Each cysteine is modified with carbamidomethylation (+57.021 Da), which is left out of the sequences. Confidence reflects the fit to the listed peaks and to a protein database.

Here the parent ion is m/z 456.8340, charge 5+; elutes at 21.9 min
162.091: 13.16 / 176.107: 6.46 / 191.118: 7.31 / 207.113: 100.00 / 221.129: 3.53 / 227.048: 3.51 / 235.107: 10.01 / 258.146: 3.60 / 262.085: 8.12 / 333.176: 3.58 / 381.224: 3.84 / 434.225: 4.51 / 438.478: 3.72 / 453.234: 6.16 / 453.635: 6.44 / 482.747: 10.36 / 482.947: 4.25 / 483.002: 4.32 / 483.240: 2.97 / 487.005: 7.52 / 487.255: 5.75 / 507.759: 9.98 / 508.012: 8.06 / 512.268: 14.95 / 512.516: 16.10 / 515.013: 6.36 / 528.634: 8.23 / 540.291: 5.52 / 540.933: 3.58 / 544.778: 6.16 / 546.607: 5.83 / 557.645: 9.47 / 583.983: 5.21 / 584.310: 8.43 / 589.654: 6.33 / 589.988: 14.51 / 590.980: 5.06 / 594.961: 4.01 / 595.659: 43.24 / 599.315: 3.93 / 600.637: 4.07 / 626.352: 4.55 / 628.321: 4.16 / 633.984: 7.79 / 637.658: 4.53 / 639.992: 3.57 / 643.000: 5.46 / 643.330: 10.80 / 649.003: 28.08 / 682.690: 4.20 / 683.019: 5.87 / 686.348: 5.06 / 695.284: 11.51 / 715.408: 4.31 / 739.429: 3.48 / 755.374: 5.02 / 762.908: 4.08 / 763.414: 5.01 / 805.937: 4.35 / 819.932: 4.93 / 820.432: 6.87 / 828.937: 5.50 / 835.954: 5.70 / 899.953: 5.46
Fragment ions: 207.11 [a2], 235.11 [b2], 258.15 [y2-H2O], 262.09 [internal TC], 333.18 [y3], 434.23 [y4], 453.23 [parent-H2O^5], 482.95 [y12+++], 528.63 [y13+++], 557.65 [y14+++], 595.66 [y15+++], 649.00 [y16+++], 682.69 [y17+++], 683.02 [y17+++ isotope], 715.41 [y12-NH3++]
Candidate sequences: {"SFTCNSHLVRHLRTHTGEK": "90%"}
Mods: only the fixed ones
Calculated mass: 2279.1342 Da
Order taken from the database: S1-F2, L8-H15, G17-K19

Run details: Species: Homo sapiens. Conditions of this sample: strain: U2OS; treatment: hydroxyurea; time: 24 h; extract: His10-SUMO-2 conjugate purification (denaturing). Proteins were digested with trypsin. For these spectra the fragmentation method was HCD.